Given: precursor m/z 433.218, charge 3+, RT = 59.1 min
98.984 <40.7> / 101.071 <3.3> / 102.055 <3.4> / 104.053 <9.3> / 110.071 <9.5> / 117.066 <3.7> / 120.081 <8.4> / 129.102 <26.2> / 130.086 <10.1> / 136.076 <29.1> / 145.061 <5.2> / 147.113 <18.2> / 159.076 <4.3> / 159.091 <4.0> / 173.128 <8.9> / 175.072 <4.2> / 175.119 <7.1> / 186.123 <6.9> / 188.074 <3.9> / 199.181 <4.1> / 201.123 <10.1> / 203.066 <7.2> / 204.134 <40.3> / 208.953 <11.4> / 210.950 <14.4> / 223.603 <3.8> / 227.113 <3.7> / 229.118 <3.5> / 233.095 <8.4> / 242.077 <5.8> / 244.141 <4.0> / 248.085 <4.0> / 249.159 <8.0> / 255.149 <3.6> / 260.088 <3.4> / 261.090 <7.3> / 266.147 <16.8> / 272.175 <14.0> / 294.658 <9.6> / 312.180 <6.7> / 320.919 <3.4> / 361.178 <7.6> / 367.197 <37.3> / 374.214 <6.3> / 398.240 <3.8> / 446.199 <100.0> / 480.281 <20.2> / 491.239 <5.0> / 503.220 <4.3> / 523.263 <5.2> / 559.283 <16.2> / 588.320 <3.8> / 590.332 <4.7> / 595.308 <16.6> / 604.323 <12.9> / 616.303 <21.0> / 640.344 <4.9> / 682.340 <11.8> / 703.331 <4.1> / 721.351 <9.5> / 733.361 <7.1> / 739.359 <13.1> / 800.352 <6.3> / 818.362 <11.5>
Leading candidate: SRSDLGSDLYGK
Confidence: very strong
Mods: none | Matched intensity: 63% | Residues the ladder does not order: S1-R2, S3-D4
Identified fragments: 446.199 b4+, 204.134 y2+, 367.197 y3+, 136.076 Imm-Y, 129.102 y1-H2O+, 616.303 b6+, 480.281 y4+, 147.113 y1+, 595.308 y5+, 559.283 b5+, 739.359 y7+, 682.340 y6+, 818.362 b8+, 201.123 internal DL-CO, 130.086 y1-NH3+, 721.351 y7-H2O+, 361.178 y7-H2O++, 203.066 internal SD, 186.123 y2-H2O+, 800.352 b8-H2O+, 242.077 internal GSD-H2O, 145.061 internal GS, 175.072 internal SD-CO, 703.331 b7+, 244.141 b2+, 223.603 b4++, 227.113 b2-NH3+, 117.066 internal GS-CO, 229.118 internal DL, 260.088 internal GSD

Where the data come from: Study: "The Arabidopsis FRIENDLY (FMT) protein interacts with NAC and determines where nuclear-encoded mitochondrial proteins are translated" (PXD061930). Sample: Arabidopsis thaliana. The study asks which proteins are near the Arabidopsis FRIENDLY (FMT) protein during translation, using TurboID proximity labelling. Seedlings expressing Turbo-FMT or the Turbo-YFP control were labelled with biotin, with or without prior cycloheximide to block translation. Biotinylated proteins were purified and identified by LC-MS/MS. Sample conditions: material: seedlings; time: 8 days growth, 6 h biotin labelling; medium: liquid medium; extract: streptavidin-purified biotinylated proteins, on-bead trypsin digest. The sample was digested using trypsin. For these measurements the instrument was Q Exactive Plus.